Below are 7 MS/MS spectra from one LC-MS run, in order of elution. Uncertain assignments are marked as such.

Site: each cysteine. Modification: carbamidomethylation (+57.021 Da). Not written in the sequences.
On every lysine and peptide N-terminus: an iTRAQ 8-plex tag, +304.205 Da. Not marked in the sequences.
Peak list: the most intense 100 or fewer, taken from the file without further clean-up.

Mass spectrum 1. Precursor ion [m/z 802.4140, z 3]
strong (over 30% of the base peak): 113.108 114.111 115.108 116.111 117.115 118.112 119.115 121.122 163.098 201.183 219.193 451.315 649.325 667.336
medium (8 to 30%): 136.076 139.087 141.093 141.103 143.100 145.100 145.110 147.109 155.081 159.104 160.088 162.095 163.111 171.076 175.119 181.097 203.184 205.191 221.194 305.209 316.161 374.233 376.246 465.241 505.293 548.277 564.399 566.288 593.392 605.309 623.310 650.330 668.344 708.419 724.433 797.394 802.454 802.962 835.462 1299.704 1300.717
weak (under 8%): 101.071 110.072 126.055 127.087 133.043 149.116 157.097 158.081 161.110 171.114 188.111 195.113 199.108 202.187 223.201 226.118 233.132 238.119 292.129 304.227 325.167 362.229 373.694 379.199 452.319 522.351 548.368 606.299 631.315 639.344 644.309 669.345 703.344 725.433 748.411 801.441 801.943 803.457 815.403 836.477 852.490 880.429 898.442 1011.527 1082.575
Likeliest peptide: CTTPPPSSGPTYQCLK via the M+3 peak (0.99)
Mods: only the fixed ones
Molecular formula: C90[13C]14H168N26[15N]2O32S2
Calculated mass: 2401.2231 Da
Bonds covered: 7 of 15
Observed mass: 2404.220 Da (M+3 peak)
Peaks accounted for: 101.071 immonium Q, 113.108 tag reporter, 114.111 tag reporter, 115.108 tag reporter, 116.111 tag reporter, 117.115 tag reporter, 118.112 tag reporter, 119.115 tag reporter, 121.122 tag reporter, 133.043 immonium C(cam), 136.076 immonium Y, 305.209 intact tag, 379.199 internal-PPPS, 451.315 y1, 452.319 y1 iso1, 465.241 b1, 548.277 b2-H2O, 564.399 y2, 566.288 b2, 639.344 a3, 649.325 b3-H2O, 650.330 b3-H2O iso1, 667.336 b3, 668.344 b3 iso1, 669.345 b3 iso2, 724.433 y3, 725.433 y3 iso1, 835.462 y4-NH3, 852.490 y4

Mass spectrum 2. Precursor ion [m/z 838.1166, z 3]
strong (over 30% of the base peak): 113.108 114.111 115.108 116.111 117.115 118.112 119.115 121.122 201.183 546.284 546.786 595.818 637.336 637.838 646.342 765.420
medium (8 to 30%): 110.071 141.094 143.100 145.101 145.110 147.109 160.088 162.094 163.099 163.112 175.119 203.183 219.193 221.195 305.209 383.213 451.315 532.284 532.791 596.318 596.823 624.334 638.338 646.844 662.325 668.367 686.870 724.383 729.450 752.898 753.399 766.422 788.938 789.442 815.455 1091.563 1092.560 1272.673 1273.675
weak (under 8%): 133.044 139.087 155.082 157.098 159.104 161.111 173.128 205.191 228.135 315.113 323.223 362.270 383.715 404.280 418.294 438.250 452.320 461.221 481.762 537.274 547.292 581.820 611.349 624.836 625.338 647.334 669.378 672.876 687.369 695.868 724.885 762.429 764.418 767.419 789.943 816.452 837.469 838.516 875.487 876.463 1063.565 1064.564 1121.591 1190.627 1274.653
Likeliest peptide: VRGEESEVTVGGLEPGCK via the M+1 peak (0.99)
Mods: only the fixed ones
Molecular formula: C92[13C]14H179N29[15N]2O36S
Calculated mass: 2510.3260 Da
Bonds covered: 13 of 17
Observed mass: 2511.328 Da (M+1 peak)
Peaks accounted for: 113.108 tag reporter, 114.111 tag reporter, 115.108 tag reporter, 116.111 tag reporter, 117.115 tag reporter, 118.112 tag reporter, 119.115 tag reporter, 121.122 tag reporter, 133.044 immonium C(cam), 155.082 internal-PG, 157.098 internal-VG, 228.135 internal-GGL, 305.209 intact tag, 315.113 internal-PGC, 383.213 y4++, 383.715 y4++ iso1, 404.280 b1, 438.250 b5++, 451.315 y1, 452.320 y1 iso1, 481.762 b6++, 537.274 b7-H2O++, 546.284 b7++, 546.786 b7++ iso1, 547.292 b7++ iso2, 595.818 b8++, 596.318 b8++ iso1, 596.823 b8++ iso2, 611.349 y2, 637.336 b9-H2O++, 637.838 b9-H2O++ iso1, 638.338 b9-H2O++ iso2, 646.342 b9++, 646.844 b9++ iso1, 668.367 y3, 686.870 b10-H2O++, 687.369 b10-H2O++ iso1, 724.383 b11++, 724.885 b11++ iso1, 752.898 b12++, 753.399 b12++ iso1, 765.420 y4, 766.422 y4 iso1, 767.419 y4 iso2, 875.487 b5, 1063.565 a7, 1064.564 y7, 1091.563 b7, 1092.560 b7 iso1, 1121.591 y8, 1190.627 b8, 1273.675 b9-H2O, 1274.653 b9-NH3

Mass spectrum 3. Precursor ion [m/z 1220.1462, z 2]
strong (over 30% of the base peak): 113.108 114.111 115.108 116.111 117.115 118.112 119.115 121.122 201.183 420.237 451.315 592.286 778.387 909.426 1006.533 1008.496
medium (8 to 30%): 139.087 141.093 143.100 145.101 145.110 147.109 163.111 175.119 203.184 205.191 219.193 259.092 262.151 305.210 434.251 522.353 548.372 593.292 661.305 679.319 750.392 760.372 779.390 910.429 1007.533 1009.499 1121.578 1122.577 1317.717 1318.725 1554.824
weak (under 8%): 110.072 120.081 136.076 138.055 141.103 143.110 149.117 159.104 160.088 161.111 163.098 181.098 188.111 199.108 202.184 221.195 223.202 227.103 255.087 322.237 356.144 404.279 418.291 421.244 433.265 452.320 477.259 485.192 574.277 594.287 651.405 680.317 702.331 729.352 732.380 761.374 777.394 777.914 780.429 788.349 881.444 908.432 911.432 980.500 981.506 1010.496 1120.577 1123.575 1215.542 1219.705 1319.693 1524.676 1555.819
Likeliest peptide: DGDSVMVLPTIPEEEAK via the M+1 peak (0.99)
Mods: only the fixed ones
Molecular formula: C92[13C]14H176N24[15N]2O36S
Calculated mass: 2437.2872 Da
Bonds covered: 13 of 16
Observed mass: 2438.278 Da (M+1 peak)
Peaks accounted for: 113.108 tag reporter, 114.111 tag reporter, 115.108 tag reporter, 116.111 tag reporter, 117.115 tag reporter, 118.112 tag reporter, 119.115 tag reporter, 121.122 tag reporter, 181.098 internal-PT-H2O, 199.108 internal-PT, 227.103 internal-PE, 259.092 internal-EE, 305.210 intact tag, 356.144 internal-PEE, 420.237 b1, 421.244 b1 iso1, 451.315 y1, 452.320 y1 iso1, 477.259 b2, 522.353 y2, 574.277 b3-H2O, 592.286 b3, 593.292 b3 iso1, 661.305 b4-H2O, 679.319 b4, 680.317 b4 iso1, 750.392 a5, 760.372 b5-H2O, 761.374 b5-H2O iso1, 778.387 b5, 779.390 b5 iso1, 780.429 y4, 909.426 b6, 910.429 b6 iso1, 911.432 b6 iso2, 980.500 a7, 981.506 a7 iso1, 1006.533 y6, 1007.533 y6 iso1, 1008.496 b7, 1009.499 b7 iso1, 1010.496 b7 iso2, 1121.578 b8, 1122.577 b8 iso1, 1123.575 b8 iso2, 1317.717 y9, 1318.725 y9 iso1, 1319.693 b10

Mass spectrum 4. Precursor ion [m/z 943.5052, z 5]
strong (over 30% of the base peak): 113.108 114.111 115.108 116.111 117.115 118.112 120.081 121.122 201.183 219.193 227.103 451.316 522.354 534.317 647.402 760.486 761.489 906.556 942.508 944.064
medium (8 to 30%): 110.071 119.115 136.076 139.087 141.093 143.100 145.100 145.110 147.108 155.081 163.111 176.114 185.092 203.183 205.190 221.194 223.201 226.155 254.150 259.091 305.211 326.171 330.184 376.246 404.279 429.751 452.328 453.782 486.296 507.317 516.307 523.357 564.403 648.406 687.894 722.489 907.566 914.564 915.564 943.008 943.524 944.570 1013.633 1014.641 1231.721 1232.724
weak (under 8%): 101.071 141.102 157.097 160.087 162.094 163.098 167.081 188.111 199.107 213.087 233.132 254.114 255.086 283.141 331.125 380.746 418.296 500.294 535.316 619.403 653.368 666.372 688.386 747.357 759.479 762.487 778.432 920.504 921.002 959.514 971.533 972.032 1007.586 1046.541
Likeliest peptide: ASAILPGVLGSETLSN(deam)EVFQESEEEKQPEVPSSLAK (0.40) / ASAILPGVLGSETLSNEVFQESEEEKQPEVPSSLAK via the M+1 peak (0.25) / ASAILPGVLGSETLSNEVFQESEEEKQ(deam)PEVPSSLAK (0.10) / ASAILPGVLGSETLSNEVFQ(deam)ESEEEKQPEVPSSLAK (0.10)
Observed mass: 4712.490 Da
Peaks accounted for, assuming the first: 101.071 immonium Q, 113.108 tag reporter, 114.111 tag reporter, 115.108 tag reporter, 116.111 tag reporter, 117.115 tag reporter, 118.112 tag reporter, 119.115 tag reporter, 121.122 tag reporter, 254.150 internal-PGV, 305.211 intact tag, 326.171 internal-PEV, 376.246 b1, 451.316 y1, 453.782 y6++, 516.307 b3-H2O, 522.354 y2, 523.357 y2 iso1, 534.317 b3, 535.316 b3 iso1, 619.403 a4, 647.402 b4, 648.406 b4 iso1, 760.486 b5, 761.489 b5 iso1, 762.487 b5 iso2, 906.556 y6, 907.566 y6 iso1, 914.564 b7, 915.564 b7 iso1, 1013.633 b8, 1014.641 b8 iso1, 1231.721 y9, 1232.724 y9 iso1

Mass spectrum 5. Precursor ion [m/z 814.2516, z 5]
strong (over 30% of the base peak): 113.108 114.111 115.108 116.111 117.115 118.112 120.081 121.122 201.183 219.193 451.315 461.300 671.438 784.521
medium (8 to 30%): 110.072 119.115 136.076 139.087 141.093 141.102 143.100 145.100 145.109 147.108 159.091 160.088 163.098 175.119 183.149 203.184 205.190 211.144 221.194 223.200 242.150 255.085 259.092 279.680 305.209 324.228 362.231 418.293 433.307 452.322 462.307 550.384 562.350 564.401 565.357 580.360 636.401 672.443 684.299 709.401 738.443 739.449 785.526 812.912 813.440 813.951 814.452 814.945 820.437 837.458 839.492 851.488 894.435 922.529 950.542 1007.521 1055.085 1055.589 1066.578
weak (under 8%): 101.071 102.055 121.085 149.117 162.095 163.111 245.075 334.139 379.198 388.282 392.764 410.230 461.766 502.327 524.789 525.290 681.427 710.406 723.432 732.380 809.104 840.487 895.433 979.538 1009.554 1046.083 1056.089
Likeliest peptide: GVPIIFADELDDSKPPPSSSMPLILQEEK via the M+2 peak (0.90)
Mods: only the fixed ones
Molecular formula: C162[13C]21H298N41[15N]3O56S
Calculated mass: 4064.2160 Da
Bonds covered: 10 of 28
Observed mass: 4066.222 Da (M+2 peak)
Peaks accounted for: 101.071 immonium Q, 102.055 immonium E, 113.108 tag reporter, 114.111 tag reporter, 115.108 tag reporter, 116.111 tag reporter, 117.115 tag reporter, 118.112 tag reporter, 119.115 tag reporter, 121.122 tag reporter, 305.209 intact tag, 324.228 internal-PII, 334.139 internal-FAD, 362.231 b1, 379.198 internal-PPPS, 410.230 y4-H2O++, 433.307 a2, 451.315 y1, 452.322 y1 iso1, 461.300 b2, 462.307 b2 iso1, 562.350 y2-H2O, 580.360 y2, 671.438 b4, 672.443 b4 iso1, 709.401 y3, 710.406 y3 iso1, 784.521 b5, 785.526 b5 iso1, 820.437 y4-NH3, 837.458 y4, 950.542 y5, 1046.083 b14-H2O++, 1055.085 b14++, 1055.589 b14++ iso1, 1056.089 b14++ iso2

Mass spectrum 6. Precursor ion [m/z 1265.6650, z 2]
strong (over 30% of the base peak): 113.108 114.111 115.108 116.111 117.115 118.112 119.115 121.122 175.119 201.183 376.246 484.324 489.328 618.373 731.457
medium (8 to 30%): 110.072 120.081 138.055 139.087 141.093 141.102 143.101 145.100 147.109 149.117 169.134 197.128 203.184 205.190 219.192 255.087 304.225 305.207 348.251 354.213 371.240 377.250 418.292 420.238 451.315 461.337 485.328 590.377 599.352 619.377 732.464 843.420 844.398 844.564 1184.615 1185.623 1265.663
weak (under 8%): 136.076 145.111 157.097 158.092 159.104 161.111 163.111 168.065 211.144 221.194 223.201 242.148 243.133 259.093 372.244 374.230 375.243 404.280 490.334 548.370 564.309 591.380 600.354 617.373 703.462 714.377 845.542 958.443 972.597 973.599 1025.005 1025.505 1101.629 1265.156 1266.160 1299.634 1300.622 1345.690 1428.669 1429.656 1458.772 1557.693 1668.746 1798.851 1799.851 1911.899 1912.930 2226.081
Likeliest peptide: ALEILQEEDLIDEDDIPVR via the M+1 peak (0.99)
Mods: only the fixed ones
Molecular formula: C103[13C]7H181N26[15N]O40
Calculated mass: 2528.3164 Da
Bonds covered: 16 of 18
Observed mass: 2529.315 Da (M+1 peak)
Peaks accounted for: 113.108 tag reporter, 114.111 tag reporter, 115.108 tag reporter, 116.111 tag reporter, 117.115 tag reporter, 118.112 tag reporter, 119.115 tag reporter, 121.122 tag reporter, 158.092 y1-NH3, 169.134 internal-PV-CO, 175.119 y1, 197.128 internal-PV, 211.144 internal-IP, 242.148 internal-LQ, 243.133 internal-LE, 259.093 internal-EE, 348.251 a1, 354.213 y3-NH3, 371.240 y3, 372.244 y3 iso1, 376.246 b1, 377.250 b1 iso1, 461.337 a2, 484.324 y4, 485.328 y4 iso1, 489.328 b2, 490.334 b2 iso1, 590.377 a3, 591.380 a3 iso1, 599.352 y5, 600.354 y5 iso1, 618.373 b3, 619.377 b3 iso1, 703.462 a4, 714.377 y6, 731.457 b4, 732.464 b4 iso1, 843.420 y7, 958.443 y8, 972.597 b6, 973.599 b6 iso1, 1101.629 b7, 1184.615 y10, 1185.623 y10 iso1, 1265.156 parent++, 1265.663 parent++ iso1, 1266.160 parent++ iso2, 1299.634 y11, 1345.690 b9, 1428.669 y12, 1458.772 b10, 1557.693 y13, 1668.746 y14-NH3, 1798.851 y15, 1799.851 y15 iso1, 1912.930 b14-H2O

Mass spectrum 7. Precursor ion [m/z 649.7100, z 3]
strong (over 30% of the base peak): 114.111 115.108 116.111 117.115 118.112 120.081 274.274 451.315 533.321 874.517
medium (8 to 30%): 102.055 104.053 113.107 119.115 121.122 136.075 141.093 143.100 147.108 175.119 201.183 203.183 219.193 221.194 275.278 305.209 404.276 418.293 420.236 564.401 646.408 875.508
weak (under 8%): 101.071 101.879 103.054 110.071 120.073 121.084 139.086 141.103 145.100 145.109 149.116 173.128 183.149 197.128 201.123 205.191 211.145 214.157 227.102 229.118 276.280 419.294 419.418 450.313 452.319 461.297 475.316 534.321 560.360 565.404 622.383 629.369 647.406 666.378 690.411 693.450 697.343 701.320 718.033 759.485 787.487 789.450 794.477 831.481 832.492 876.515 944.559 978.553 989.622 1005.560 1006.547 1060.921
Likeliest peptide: LDILDMFTEIK via the M+1 peak (0.99)
Mods: only the fixed ones
Molecular formula: C75[13C]14H148N18[15N]2O25S
Calculated mass: 1945.1056 Da
Bonds covered: 10 of 10
Observed mass: 1946.108 Da (M+1 peak)
Peaks accounted for: 102.055 immonium E, 104.053 immonium M, 113.107 tag reporter, 114.111 tag reporter, 115.108 tag reporter, 116.111 tag reporter, 117.115 tag reporter, 118.112 tag reporter, 119.115 tag reporter, 121.122 tag reporter, 305.209 intact tag, 418.293 b1, 419.294 b1 iso1, 451.315 y1, 452.319 y1 iso1, 533.321 b2, 534.321 b2 iso1, 564.401 y2, 565.404 y2 iso1, 646.408 b3, 647.406 b3 iso1, 693.450 y3, 759.485 b4, 794.477 y4, 874.517 b5, 1005.560 b6

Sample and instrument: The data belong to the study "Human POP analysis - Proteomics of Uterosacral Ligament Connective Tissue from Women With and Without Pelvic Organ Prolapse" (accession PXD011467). The sample is from Homo sapiens. Sample details: material: uterosacral ligament connective tissue. Proteolysis: trypsin. The mass spectrometer was Q Exactive.